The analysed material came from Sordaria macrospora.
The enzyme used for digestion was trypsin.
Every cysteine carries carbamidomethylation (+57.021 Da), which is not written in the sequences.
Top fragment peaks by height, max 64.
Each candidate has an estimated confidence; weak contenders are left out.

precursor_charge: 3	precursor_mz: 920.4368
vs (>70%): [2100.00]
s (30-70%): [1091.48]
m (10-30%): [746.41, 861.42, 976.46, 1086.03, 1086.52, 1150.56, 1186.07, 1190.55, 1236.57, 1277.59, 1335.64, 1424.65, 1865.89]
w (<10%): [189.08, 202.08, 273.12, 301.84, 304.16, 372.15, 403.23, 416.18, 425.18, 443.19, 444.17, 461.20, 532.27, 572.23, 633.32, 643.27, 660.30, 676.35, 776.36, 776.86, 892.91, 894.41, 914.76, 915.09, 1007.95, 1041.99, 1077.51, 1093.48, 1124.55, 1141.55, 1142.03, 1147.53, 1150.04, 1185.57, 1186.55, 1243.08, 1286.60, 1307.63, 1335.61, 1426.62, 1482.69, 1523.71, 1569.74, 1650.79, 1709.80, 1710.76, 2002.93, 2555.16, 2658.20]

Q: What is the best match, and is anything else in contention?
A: TSSNAQAPHRGEVFSVDDDITEVER 0.99

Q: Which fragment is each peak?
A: 202.08 [internal SN], 273.12 [internal SNA], 304.16 [y2], 372.15 [b4-H2O], 403.23 [y3], 443.19 [b5-H2O], 444.17 [b5-NH3], 461.20 [b5], 532.27 [y4], 572.23 [b6-NH3], 633.32 [y5], 643.27 [b7-NH3], 660.30 [b7], 676.35 [internal PHRGEV], 746.41 [y6], 776.36 [b15-H2O²⁺], 776.86 [b15-NH3²⁺], 861.42 [y7], 894.41 [b9], 914.76 [prec-NH3³⁺], 915.09 [prec-NH3³⁺ M+1], 976.46 [y8], 1041.99 [y18-NH3²⁺], 1077.51 [y19-NH3²⁺], 1086.03 [y19²⁺], 1091.48 [y9], 1141.55 [y20-NH3²⁺], 1150.04 [y20²⁺], 1185.57 [y21²⁺], 1190.55 [y10], 1236.57 [b12], 1277.59 [y11], 1335.64 [b13], 1424.65 [y12], 1482.69 [b14], 1523.71 [y13], 1569.74 [b15], 1650.79 [b16-H2O], 1709.80 [y15], 1865.89 [y16], 2002.93 [y17], 2100.00 [y18], 2658.20 [y24]

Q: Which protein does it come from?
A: Calcium permease (SMACR_04124, A0A8S8ZGD2), residues 125 to 149.

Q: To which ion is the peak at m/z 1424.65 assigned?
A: Identity of m/z 1424.65: y12 - the last 12 residues (FSVDDDITEVER), charge 1+.